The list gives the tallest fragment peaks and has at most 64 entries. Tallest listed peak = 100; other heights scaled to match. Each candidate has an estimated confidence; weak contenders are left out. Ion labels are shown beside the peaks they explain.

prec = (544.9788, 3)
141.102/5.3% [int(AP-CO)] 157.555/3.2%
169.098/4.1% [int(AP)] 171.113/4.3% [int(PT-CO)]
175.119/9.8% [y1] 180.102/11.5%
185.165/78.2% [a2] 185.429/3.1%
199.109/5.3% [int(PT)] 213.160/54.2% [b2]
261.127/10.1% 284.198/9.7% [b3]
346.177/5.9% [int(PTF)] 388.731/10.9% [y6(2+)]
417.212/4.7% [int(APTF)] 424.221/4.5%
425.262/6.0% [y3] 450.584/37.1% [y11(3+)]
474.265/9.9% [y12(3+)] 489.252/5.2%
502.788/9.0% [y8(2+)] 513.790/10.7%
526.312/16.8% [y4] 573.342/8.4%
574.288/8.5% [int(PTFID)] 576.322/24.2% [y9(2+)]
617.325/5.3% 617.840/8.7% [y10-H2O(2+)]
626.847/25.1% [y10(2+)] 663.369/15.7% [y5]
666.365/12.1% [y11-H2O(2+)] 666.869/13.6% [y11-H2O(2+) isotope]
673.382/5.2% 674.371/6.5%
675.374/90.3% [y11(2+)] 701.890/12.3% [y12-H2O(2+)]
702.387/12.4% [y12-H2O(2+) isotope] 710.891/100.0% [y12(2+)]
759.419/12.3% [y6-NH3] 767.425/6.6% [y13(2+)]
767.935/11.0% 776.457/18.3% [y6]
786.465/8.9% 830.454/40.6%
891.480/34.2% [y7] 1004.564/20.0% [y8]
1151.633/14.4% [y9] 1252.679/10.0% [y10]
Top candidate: VIAPTFIDLHTHLR
P(correct): 0.99
Mods: none
Chemical formula: C76H121N21O19
Theoretical neutral mass: 1631.9148 Da
Bonds covered: 12 of 13
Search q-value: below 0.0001
From protein: Dihydroorotase (pyrC, A0A0D8FVS4)
Organism: Ferrimicrobium acidiphilum
Measured neutral mass: 1631.915 Da
Order not shown by the fragments: H12-L13

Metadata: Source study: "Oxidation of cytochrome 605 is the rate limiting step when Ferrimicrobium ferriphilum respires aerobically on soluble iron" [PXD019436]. Sample: Ferrimicrobium acidiphilum DSM 19497. Proteolysis was carried out with trypsin. Peptides were fragmented with HCD and the spectra were recorded on Orbitrap Fusion.